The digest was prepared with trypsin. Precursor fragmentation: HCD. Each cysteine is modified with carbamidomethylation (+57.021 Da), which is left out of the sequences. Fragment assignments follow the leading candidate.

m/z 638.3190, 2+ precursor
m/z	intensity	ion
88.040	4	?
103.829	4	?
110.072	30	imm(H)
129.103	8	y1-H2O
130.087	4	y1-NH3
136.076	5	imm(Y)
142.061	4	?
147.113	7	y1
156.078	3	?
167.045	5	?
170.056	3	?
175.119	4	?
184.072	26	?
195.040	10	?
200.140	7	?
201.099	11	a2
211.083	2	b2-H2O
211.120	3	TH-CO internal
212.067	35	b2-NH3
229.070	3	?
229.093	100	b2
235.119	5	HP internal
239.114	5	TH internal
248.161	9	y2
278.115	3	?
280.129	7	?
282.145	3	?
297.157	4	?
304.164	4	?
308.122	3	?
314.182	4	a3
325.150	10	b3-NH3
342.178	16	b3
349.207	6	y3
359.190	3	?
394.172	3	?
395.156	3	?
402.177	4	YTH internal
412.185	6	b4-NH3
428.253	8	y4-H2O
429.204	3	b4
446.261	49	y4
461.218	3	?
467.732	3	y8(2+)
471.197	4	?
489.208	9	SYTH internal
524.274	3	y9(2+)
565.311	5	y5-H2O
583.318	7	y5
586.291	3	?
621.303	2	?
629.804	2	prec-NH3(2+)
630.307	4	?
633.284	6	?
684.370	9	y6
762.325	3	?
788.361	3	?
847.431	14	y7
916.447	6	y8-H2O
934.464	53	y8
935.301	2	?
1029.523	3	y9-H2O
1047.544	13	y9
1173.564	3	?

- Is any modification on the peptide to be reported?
  No reportable modification.

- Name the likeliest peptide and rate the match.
  NNISYTHPTTK (confidence 0.99)

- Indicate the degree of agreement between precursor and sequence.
  Expected m/z 638.3200; deviation -1.6 ppm.